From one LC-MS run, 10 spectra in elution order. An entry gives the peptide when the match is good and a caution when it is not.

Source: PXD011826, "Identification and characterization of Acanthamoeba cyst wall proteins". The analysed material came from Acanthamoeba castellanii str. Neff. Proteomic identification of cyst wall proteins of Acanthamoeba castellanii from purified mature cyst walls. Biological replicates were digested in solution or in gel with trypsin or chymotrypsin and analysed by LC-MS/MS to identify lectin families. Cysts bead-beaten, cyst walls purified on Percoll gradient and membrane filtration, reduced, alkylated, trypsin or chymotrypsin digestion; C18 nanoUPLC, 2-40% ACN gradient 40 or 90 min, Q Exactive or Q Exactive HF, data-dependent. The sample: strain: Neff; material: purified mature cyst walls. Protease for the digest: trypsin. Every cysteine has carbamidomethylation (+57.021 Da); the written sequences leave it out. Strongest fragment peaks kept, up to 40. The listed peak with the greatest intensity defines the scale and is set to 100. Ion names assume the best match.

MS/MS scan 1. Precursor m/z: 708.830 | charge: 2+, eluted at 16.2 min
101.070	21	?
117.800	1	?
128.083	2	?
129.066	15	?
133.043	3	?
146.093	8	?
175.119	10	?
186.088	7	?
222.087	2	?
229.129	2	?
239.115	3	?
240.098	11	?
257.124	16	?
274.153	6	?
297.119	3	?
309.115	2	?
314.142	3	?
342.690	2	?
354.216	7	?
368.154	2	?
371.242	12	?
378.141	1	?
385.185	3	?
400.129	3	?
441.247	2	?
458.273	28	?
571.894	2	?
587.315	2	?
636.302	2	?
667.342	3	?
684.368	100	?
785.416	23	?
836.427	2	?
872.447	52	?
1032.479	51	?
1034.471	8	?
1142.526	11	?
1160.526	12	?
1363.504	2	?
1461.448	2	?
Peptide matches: no reliable match

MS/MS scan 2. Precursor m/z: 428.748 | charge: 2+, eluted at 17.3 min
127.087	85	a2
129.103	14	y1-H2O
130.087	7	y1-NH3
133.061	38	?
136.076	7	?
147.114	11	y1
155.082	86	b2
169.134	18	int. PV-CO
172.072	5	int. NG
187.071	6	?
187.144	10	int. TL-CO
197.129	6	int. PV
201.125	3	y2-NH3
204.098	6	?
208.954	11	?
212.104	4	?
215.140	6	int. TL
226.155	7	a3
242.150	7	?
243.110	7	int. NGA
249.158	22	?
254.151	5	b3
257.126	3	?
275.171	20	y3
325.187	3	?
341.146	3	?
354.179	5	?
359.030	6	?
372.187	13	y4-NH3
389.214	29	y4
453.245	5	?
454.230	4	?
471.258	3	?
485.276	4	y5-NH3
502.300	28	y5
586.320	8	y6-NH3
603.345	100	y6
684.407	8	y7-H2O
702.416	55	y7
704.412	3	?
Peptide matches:
1) GPVTLNGAK 99%
Elemental formula: C37H65N11O12
Protein match: Uncharacterized protein (ACA1_253470, L8HAX9)

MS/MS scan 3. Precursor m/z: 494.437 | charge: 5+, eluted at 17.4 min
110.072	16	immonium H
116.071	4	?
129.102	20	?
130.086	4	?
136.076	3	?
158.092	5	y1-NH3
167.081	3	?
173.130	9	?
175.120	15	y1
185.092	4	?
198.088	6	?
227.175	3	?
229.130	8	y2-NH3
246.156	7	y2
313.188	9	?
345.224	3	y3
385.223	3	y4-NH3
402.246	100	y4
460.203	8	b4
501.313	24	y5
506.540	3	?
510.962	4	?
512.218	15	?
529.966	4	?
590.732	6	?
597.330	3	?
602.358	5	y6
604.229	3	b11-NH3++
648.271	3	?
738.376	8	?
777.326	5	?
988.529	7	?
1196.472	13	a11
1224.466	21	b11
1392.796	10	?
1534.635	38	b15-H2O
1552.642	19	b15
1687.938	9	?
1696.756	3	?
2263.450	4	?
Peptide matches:
1) KDTDCN[+0.9840]GHGTHVAGTVGGTTVGVAR 80%

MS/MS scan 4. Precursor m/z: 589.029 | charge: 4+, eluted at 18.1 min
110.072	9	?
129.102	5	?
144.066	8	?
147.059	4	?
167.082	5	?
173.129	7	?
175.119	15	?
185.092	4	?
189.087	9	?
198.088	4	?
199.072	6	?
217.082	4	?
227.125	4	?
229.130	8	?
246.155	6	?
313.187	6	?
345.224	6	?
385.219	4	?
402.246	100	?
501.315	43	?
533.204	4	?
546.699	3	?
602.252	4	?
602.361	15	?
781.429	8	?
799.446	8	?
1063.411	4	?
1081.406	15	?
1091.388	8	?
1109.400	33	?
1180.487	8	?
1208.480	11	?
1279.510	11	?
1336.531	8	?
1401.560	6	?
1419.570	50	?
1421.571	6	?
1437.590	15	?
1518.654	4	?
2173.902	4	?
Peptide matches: unidentified

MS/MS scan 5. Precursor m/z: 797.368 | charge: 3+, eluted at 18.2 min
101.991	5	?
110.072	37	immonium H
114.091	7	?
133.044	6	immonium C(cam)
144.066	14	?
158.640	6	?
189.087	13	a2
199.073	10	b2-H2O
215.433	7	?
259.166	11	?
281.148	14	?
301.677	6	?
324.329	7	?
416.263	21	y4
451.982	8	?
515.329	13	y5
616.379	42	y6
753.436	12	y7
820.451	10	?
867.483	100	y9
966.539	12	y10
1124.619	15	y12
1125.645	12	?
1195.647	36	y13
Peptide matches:
1) DTDCN[+0.9840]GHGTHVAGTVGGHTVGIAR 90%
Elemental formula: C96H152N34O36S
Protein match: Peptidase S8 and S53 subtilisin kexin sedolisin, putative (ACA1_222700, L8GS49)

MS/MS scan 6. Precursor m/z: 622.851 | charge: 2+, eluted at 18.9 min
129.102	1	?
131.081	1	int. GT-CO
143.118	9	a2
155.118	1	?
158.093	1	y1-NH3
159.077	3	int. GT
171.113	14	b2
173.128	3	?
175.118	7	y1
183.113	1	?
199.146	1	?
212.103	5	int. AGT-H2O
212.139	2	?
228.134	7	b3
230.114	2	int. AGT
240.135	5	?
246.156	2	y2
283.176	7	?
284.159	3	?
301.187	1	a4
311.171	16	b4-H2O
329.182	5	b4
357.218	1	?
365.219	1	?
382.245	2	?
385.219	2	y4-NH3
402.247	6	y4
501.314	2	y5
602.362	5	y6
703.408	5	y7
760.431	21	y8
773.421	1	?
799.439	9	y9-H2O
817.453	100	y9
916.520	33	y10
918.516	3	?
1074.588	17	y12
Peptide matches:
1) VAGTVGGTTVGVAR 99%
Elemental formula: C52H93N17O18
Protein match: Peptidase S8 and S53 subtilisin kexin sedolisin, putative (ACA1_223330, L8GSQ9)

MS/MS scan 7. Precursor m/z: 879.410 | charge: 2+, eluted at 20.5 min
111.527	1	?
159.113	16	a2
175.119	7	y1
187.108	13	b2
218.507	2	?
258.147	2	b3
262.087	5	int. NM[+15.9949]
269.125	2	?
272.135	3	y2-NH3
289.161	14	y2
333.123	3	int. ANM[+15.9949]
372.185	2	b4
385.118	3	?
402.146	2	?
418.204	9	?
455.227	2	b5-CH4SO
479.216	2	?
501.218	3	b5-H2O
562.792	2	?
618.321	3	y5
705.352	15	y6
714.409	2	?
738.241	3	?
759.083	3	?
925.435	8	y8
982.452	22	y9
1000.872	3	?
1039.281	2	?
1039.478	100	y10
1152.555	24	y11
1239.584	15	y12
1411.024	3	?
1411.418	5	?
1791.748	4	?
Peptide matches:
1) SVANM[+15.9949]SLGGGYSSVE[+14.0157]NR 35%

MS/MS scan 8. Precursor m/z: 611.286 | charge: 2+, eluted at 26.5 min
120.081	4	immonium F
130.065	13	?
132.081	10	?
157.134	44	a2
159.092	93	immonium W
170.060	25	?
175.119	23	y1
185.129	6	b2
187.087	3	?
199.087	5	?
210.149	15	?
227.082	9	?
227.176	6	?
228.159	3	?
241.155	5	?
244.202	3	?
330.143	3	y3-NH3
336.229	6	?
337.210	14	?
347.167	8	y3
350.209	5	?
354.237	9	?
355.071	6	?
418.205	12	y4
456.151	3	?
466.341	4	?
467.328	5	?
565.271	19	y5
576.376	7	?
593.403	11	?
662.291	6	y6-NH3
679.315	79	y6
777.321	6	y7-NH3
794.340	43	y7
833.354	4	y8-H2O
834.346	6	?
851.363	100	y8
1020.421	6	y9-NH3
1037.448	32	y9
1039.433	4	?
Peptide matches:
1) AIWGN[+0.9840]NFAGDR 99%
Elemental formula: C54H76N16O17
Protein match: Peptidase S8 and S53 subtilisin kexin sedolisin, putative (ACA1_223330, L8GSQ9)

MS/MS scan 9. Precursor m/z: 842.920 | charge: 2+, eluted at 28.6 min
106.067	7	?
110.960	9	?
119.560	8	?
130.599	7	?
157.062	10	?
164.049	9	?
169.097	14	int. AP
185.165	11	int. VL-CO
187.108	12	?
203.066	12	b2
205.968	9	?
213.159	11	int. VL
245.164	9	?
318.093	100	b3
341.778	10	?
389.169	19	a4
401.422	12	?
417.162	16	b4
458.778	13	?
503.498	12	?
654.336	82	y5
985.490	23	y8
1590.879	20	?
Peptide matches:
1) SDDVLVAPAYPWSHK 90%
Elemental formula: C78H113N19O23
Protein match: Cytochrome c1, putative (ACA1_223280, L8GSQ3)

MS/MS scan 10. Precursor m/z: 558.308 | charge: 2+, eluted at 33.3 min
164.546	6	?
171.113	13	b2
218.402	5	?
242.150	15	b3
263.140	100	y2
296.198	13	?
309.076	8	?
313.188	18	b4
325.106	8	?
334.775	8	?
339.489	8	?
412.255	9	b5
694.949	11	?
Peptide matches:
1) AVAAVVDAGVPF 90%
Elemental formula: C52H82N12O15
Protein match: Peptidase S8 and S53 subtilisin kexin sedolisin, putative (ACA1_223330, L8GSQ9)